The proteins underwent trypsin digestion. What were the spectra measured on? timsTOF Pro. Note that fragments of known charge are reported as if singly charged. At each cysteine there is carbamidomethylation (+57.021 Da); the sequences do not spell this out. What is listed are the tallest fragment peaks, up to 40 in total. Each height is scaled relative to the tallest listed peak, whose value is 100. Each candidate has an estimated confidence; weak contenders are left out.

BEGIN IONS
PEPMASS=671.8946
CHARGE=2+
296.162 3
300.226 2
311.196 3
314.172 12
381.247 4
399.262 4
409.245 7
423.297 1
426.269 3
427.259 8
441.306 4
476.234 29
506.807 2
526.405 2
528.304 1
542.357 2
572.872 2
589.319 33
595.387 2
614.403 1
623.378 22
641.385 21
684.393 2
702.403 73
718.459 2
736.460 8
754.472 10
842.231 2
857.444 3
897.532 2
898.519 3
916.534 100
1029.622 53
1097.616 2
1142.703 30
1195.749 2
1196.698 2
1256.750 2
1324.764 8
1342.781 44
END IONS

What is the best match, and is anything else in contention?
EALLK(+86.04)ILDDVK, fairly confident, 90%

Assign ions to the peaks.
296.16 b3-H2O, 314.17 b3, 399.26 a4, 409.25 b4-H2O, 427.26 b4, 441.31 int. LLK(+86.04), 476.23 y4, 506.81 y8-NH3^2, 589.32 y5, 623.38 b5-H2O, 641.39 b5, 684.39 y6-H2O, 702.40 y6, 736.46 b6-H2O, 754.47 b6, 898.52 y7-H2O, 916.53 y7, 1029.62 y8, 1097.62 b9, 1142.70 y9, 1195.75 y10-H2O, 1196.70 b10, 1342.78 prec

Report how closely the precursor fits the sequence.
With a calculated m/z of 671.8950, the error comes to -0.7 ppm.

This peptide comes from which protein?
Inter-alpha-trypsin inhibitor heavy chain H3 (Itih3, Q61704), residues 305 to 315.